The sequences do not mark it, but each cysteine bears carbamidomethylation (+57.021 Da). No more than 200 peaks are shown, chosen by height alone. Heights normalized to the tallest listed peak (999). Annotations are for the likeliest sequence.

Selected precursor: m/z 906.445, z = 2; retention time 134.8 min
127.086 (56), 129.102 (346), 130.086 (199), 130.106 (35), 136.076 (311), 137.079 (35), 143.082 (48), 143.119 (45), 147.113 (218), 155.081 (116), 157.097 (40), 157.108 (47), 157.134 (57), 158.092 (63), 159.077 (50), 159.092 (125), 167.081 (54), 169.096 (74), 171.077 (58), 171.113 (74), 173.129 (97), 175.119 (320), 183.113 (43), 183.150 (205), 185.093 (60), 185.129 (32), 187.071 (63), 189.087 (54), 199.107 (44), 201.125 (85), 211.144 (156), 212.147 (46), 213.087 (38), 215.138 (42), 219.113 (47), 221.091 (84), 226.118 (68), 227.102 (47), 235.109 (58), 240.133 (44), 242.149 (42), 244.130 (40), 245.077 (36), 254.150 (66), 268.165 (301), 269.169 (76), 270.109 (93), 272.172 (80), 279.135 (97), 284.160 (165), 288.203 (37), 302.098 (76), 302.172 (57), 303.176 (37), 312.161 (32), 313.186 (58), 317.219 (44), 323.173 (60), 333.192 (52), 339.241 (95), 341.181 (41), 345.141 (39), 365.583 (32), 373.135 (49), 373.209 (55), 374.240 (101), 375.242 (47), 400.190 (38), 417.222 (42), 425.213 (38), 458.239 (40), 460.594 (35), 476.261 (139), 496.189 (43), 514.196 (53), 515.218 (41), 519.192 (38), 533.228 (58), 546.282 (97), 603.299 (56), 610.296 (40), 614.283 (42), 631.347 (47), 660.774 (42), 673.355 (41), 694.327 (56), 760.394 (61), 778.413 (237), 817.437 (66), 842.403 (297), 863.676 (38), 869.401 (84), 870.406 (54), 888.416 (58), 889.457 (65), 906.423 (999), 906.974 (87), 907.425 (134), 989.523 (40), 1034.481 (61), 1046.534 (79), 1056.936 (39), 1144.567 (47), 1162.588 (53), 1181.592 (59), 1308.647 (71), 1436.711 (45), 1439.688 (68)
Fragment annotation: y1-H2O 157.108; y1-NH3 158.092; b2-H2O 171.077; y1 175.119; b2 189.087; b3-H2O 284.160; b3 302.172; b4 373.209; y3-NH3 400.190; y3 417.222; y7 817.437; y9 1046.534; y11 1308.647; y12 1439.688
Possible peptides: {"STLAMFDTQMAVVNQR": "90%"}
Theoretical neutral mass: 1810.8706 Da
Bond coverage: 8 of 15
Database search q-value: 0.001
Protein: Trichohyalin-plectin-homology domain-containing protein (CHLRE_14g629200v5, A8IUX7)
Organism: Chlamydomonas reinhardtii

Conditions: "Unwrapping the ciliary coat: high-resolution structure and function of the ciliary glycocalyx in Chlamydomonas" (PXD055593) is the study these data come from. Sample source (organism): Chlamydomonas reinhardtii. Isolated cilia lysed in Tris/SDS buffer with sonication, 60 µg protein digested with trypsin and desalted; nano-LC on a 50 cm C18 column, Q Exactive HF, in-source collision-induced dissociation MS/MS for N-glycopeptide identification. Sample details: strain: M32; genotype: wild type; material: isolated cilia. Digestion was done with trypsin. MS instrument: Q Exactive HF | fragmentation: HCD.